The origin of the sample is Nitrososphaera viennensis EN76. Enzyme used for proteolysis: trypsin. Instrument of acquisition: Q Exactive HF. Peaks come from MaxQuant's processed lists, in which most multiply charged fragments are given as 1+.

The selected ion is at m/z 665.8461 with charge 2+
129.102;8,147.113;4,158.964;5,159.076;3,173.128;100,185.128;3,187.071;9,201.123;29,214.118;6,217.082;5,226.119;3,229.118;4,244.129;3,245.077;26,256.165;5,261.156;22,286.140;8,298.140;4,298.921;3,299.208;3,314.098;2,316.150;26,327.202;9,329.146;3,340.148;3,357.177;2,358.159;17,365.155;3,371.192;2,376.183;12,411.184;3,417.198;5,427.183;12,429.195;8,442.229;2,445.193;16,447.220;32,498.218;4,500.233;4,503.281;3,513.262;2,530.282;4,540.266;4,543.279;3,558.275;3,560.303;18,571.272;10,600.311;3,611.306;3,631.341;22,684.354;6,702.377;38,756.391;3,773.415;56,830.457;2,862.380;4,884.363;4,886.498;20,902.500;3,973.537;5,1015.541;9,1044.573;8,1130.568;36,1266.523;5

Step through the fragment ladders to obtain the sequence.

Precursor (2+) at m/z 665.8461: neutral mass 1329.678 Da.

y ions read from the C-terminal end; the starting point is water plus a proton (19.018):
y1 147.113: +128.095 = K
y2 261.156: +114.043 = N
y3 376.183: +115.027 = D
y4 447.220: +71.037 = A
y5 560.303: +113.083 = L/I
y6 631.341: +71.038 = A
y7 702.377: +71.036 = A
y8 773.415: +71.038 = A
y9 886.498: +113.083 = L/I
y10 1015.541: +129.043 = E
y11 1130.568: +115.027 = D
Beyond the last y ion, up to the whole peptide (MH+): 200.12 = a gap, perhaps L/I + S, or T + V

b series (read from the N-terminus; start 1.007, a proton):
b2 201.123: +200.116 = a gap, perhaps L/I + S, or T + V
b3 316.150: +115.027 = D
b4 445.193: +129.043 = E
b5 558.275: +113.082 = L/I

That gives {200.116}DELAAALADNK; these steps do not settle the rest. Leu and Ile weigh the same, so both are written L.

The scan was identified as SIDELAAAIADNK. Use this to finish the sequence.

The gap of 200.116 is SI, calculated 200.116.
Its calculated mass is 1329.678 Da, and the precursor gives 1329.678.

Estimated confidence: 0.99
Peak identities:
| m/z | ion |
|---|---|
| 129.102 | y1-H2O |
| 147.113 | y1 |
| 159.076 | int. AD-CO |
| 173.128 | a2 |
| 185.128 | int. LA |
| 187.071 | int. AD |
| 201.123 | b2 |
| 214.118 | int. AAA |
| 217.082 | int. DE-CO |
| 229.118 | int. ID |
| 244.129 | y2-NH3 |
| 245.077 | int. DE |
| 256.165 | int. LAA |
| 261.156 | y2 |
| 298.140 | b3-H2O |
| 316.150 | b3 |
| 327.202 | int. LAAA |
| 340.148 | int. IDE-H2O |
| 358.159 | int. IDE |
| 371.192 | int. AIAD |
| 376.183 | y3 |
| 417.198 | a4 |
| 427.183 | b4-H2O |
| 429.195 | int. DELA |
| 445.193 | b4 |
| 447.220 | y4 |
| 530.282 | a5 |
| 540.266 | b5-H2O |
| 543.279 | y5-NH3 |
| 558.275 | b5 |
| 560.303 | y5 |
| 611.306 | b6-H2O |
| 631.341 | y6 |
| 702.377 | y7 |
| 756.391 | y8-NH3 |
| 773.415 | y8 |
| 886.498 | y9 |
| 1015.541 | y10 |
| 1130.568 | y11 |